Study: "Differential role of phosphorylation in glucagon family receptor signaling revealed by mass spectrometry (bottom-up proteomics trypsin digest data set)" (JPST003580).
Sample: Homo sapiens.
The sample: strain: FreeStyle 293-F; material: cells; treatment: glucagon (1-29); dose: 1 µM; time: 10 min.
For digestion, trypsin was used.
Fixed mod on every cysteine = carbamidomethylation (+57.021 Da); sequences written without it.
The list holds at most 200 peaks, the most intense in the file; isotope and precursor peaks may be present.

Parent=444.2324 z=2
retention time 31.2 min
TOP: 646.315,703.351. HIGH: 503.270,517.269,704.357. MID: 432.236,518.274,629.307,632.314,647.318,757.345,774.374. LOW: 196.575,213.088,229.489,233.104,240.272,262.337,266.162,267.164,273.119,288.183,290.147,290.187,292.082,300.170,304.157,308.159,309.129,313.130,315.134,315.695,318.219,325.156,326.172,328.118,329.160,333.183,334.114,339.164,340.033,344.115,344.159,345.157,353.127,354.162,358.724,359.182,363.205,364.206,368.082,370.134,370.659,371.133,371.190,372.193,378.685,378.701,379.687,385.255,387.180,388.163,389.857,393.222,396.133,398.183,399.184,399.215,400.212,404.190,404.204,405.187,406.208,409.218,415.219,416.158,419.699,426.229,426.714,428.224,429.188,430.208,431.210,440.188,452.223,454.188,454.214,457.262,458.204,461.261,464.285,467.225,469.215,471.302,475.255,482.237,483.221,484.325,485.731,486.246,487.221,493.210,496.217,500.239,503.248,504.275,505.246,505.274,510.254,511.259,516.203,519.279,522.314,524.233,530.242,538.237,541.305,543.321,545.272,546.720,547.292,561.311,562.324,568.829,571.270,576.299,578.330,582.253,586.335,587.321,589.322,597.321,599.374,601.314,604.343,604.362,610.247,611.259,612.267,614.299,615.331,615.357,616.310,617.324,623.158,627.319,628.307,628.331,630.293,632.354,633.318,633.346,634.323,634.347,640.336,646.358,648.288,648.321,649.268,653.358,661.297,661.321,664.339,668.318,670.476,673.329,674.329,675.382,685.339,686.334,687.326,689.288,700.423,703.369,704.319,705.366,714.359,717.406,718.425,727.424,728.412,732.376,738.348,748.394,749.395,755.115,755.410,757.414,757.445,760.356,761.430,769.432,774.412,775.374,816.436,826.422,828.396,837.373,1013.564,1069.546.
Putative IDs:
#1 LQELNDR: 0.98
PTMs: none | Formula: C36H62N12O14 | Mass error: -0.7 ppm | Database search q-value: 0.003
Marked peaks:
* 290.147 = y2
* 404.190 = y3
* 517.269 = y4
* 646.315 = y5
* 774.374 = y6
* 371.190 = b3
* 273.119 = y2-NH3
* 500.239 = y4-NH3
* 628.307 = y5-H2O
* 757.345 = y6-NH3
* 378.685 = y6-H2O^2
* 354.162 = b3-NH3
* 518.274 = y4+i
* 519.279 = y4+2i
* 647.318 = y5+i
* 648.321 = y5+2i
* 775.374 = y6+i